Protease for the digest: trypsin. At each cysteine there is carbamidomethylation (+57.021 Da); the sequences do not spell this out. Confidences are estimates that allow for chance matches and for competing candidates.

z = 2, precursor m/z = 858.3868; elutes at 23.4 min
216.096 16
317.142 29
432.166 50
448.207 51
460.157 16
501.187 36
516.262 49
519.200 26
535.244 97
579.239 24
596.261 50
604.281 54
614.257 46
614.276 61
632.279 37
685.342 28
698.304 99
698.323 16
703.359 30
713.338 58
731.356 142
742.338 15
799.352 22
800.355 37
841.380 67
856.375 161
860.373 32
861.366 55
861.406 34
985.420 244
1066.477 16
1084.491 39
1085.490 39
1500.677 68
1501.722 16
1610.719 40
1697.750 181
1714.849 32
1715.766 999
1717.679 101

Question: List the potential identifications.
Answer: SQTDSLVEGTYSGERS
Confidence in the match: secure, 99%

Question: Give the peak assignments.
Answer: 216.10 b2, 317.14 b3, 432.17 b4, 448.21 y4, 501.19 b5-H2O, 519.20 b5, 535.24 y5, 614.28 b6-H2O, 632.28 b6, 698.30 y6, 703.36 a7, 713.34 b7-H2O, 731.36 b7, 742.34 y14-NH3++, 799.35 y7, 856.38 y8, 985.42 y9, 1066.48 y10-H2O, 1084.49 y10, 1085.49 y10 isotope, 1500.68 y14, 1610.72 b15, 1715.77 parent